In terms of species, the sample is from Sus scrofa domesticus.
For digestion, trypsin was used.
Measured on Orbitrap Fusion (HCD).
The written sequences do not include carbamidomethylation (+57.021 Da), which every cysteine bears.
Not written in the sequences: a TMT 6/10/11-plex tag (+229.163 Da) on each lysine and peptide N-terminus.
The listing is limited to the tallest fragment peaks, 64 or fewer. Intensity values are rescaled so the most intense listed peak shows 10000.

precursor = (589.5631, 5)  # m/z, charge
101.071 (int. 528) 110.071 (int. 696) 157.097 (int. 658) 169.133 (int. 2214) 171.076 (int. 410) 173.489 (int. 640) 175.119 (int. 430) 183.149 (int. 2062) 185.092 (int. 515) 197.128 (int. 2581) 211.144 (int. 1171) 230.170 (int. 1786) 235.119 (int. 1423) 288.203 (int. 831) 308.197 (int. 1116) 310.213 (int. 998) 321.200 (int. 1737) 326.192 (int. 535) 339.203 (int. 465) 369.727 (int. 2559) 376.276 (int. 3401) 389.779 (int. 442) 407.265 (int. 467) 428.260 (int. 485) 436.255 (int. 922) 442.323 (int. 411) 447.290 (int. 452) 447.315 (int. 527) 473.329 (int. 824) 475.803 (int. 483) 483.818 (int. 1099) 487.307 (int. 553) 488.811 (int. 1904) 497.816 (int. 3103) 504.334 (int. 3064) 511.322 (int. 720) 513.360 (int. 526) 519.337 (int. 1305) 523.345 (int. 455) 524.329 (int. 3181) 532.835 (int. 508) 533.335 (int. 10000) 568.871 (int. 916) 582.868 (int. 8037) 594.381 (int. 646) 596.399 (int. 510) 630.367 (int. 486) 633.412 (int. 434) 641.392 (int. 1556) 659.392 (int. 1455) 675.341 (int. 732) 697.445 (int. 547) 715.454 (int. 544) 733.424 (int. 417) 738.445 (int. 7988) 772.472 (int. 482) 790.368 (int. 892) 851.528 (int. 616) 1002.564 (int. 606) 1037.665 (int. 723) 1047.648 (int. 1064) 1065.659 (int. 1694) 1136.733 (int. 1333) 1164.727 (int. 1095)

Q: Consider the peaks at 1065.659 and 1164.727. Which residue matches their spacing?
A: Taking the difference yields 99.068, in agreement with valine (V), residue mass 99.068.

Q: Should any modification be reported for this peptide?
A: No, none to report.

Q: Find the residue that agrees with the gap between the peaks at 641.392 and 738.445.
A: The spacing of 97.053 matches proline (P), whose residue mass is 97.053.

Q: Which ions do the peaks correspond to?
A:
* 101.071 = immonium Q
* 110.071 = immonium H
* 157.097 = SP-CO internal
* 169.133 = VP-CO internal
* 183.149 = PI-CO internal
* 185.092 = SP internal
* 197.128 = VP internal
* 211.144 = PI internal
* 230.170 = intact tag
* 235.119 = PH internal
* 308.197 = PIP internal
* 310.213 = LPV internal
* 321.200 = y3^2
* 339.203 = PIQ internal
* 369.727 = y4^2
* 376.276 = y1
* 407.265 = VPPI internal
* 436.255 = PPIQ internal
* 447.290 = b6^2
* 475.803 = y6^2
* 487.307 = y2-NH3
* 488.811 = b7-H2O^2
* 497.816 = b7^2
* 504.334 = y2
* 524.329 = y7^2
* 533.335 = b8^2
* 582.868 = b9^2
* 641.392 = y3
* 738.445 = y4
* 851.528 = y5
* 1037.665 = a8
* 1047.648 = y7
* 1065.659 = b8
* 1136.733 = a9
* 1164.727 = b9

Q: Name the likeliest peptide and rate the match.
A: RPIPISTAVPPIQSPLPVIPHQK
Estimated confidence: very high
Other candidates: none

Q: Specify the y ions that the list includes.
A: y1, y2, y3, y4, y5, y6 and y7.

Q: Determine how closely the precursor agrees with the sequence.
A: We calculate m/z 589.5641, so the error is -1.6 ppm.

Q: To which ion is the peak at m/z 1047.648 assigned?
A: m/z 1047.648 is assigned as y7, that is, the last 7 residues (PVIPHQK), charge 1+.

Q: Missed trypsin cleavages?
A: Missed sites: 0.